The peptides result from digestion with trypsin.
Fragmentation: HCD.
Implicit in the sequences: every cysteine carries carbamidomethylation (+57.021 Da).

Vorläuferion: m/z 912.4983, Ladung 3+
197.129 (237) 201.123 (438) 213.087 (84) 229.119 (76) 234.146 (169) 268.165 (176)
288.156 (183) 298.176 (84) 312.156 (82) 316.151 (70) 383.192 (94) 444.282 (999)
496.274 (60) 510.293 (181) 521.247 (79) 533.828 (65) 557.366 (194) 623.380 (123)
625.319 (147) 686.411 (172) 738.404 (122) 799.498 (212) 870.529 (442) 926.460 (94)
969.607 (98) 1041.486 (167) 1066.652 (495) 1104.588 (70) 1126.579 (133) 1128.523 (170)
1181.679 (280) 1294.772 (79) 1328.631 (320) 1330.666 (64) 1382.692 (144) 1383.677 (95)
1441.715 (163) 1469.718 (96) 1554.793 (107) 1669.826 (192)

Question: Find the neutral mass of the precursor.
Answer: Mass (neutral) 2734.473 Da, computed as (m/z − 1.00728) × 3.

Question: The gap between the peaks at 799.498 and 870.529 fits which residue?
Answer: The match is alanine (A): gap 71.031, residue mass 71.037.

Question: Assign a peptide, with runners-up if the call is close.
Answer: SLSPDEERLVSDIIDPVALEIPLSK, probability 0.99

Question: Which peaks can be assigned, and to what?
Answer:
  444.282 y4
  1066.652 y10
  870.529 y8
  201.123 b2
  1328.631 b12
  1181.679 y11
  197.129 int PV
  799.498 y7
  557.366 y5
  1669.826 b15
  288.156 b3
  510.293 int PVALE
  268.165 int PVA
  686.411 y6
  234.146 y2
  1441.715 b13
  1126.579 b10
  623.380 int PVALEI
  1554.793 b14
  969.607 y9
  383.192 int DPVA
  298.176 int LSP
  213.087 int PD
  312.156 int DPV
  1294.772 y12
  229.119 int DI
  316.151 int SDI
  533.828 y10++

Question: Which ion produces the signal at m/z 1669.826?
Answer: That's b15 at m/z 1669.826, in other words the first 15 residues (SLSPDEERLVSDIID), charge 1+.

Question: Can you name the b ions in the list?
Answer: b2, b3, b10, b12, b13, b14 and b15.

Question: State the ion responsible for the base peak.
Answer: The peak at m/z 444.282 comes from y4, that is, the last 4 residues (PLSK), charge 1+.

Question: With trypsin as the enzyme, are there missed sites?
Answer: The chain stayed uncut after R8, which makes 1.